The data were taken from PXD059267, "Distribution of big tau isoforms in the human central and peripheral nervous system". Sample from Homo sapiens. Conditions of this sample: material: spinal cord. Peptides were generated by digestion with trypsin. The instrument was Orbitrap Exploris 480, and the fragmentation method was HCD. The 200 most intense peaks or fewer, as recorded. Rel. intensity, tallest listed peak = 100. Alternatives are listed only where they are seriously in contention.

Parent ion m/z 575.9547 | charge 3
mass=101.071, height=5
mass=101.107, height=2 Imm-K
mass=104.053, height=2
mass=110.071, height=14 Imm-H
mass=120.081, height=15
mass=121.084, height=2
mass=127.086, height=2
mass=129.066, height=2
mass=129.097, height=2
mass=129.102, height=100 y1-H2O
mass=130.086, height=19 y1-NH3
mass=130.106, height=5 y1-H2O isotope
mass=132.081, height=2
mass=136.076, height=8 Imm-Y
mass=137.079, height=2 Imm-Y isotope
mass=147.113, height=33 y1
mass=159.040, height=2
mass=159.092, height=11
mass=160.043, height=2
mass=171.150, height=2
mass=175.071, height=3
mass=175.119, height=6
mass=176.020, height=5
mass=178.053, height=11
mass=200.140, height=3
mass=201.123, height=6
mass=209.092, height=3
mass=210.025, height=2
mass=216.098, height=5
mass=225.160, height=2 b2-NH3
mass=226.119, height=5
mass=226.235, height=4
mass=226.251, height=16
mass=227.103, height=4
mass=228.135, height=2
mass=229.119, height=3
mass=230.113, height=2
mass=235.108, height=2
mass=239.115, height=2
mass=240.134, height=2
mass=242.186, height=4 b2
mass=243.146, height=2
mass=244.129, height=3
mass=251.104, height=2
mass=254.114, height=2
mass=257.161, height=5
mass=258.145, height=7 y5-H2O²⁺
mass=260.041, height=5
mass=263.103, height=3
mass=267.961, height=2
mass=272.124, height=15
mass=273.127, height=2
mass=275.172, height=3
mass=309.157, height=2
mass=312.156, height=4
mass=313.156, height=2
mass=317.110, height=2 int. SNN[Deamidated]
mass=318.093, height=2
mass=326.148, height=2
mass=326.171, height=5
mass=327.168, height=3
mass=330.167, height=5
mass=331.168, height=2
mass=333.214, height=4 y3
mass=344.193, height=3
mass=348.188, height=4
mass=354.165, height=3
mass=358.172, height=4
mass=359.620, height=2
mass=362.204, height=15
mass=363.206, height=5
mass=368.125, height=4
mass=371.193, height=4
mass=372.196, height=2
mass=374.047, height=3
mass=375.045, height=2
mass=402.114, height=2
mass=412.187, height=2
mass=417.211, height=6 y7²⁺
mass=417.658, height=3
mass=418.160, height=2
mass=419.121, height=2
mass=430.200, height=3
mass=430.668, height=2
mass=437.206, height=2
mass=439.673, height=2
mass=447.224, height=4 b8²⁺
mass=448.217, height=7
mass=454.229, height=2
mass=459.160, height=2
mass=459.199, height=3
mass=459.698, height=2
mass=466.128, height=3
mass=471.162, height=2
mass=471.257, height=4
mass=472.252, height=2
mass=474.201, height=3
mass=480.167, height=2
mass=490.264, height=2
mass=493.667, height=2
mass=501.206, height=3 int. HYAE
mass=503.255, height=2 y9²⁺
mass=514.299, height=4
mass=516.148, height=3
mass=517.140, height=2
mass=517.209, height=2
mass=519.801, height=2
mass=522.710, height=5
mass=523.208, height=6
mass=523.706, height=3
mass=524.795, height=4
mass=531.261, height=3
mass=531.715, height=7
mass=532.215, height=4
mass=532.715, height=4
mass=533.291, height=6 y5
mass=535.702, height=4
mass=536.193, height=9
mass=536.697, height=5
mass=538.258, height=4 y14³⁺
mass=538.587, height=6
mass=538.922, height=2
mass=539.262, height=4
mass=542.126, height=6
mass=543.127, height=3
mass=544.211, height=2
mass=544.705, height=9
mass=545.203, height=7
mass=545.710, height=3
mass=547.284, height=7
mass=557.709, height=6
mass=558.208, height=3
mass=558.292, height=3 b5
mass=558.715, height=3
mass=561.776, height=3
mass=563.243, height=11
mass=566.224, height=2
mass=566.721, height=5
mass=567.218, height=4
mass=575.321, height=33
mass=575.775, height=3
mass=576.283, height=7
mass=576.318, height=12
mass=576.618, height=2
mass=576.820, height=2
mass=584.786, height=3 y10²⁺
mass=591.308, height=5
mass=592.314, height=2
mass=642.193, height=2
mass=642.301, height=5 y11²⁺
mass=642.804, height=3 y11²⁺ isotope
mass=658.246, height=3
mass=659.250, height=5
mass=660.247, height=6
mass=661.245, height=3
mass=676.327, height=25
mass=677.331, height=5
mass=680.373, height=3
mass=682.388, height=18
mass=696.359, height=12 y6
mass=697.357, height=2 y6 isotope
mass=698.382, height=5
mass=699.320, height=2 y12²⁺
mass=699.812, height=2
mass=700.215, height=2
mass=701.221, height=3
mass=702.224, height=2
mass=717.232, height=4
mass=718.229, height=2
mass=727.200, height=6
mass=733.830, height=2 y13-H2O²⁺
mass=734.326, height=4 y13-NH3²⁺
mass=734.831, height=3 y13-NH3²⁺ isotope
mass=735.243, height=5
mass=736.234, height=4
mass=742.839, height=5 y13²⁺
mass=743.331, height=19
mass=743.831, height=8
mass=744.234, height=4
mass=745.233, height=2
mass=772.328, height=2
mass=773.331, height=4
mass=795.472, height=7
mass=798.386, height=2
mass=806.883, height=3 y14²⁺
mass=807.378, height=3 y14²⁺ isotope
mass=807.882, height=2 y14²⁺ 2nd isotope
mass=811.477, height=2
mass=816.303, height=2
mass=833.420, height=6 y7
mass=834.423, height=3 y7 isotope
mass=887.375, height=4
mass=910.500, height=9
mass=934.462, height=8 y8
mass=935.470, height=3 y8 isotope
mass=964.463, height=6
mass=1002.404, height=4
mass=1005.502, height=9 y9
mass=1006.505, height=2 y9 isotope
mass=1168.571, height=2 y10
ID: LKSNN[Deamidated]YATHYAESVK (fairly confident, 90%); alternatively LKSN[Deamidated]NYATHYAESVK (doubtful, 10%)
Localization is not certain.
Mods: deamidation on N5
Molecular formula: C76H116N20O26
Matched intensity: 30%
Backbone bonds with an ion: 12 of 14
Order not fixed by the main ion series: A11-E12, S13-V14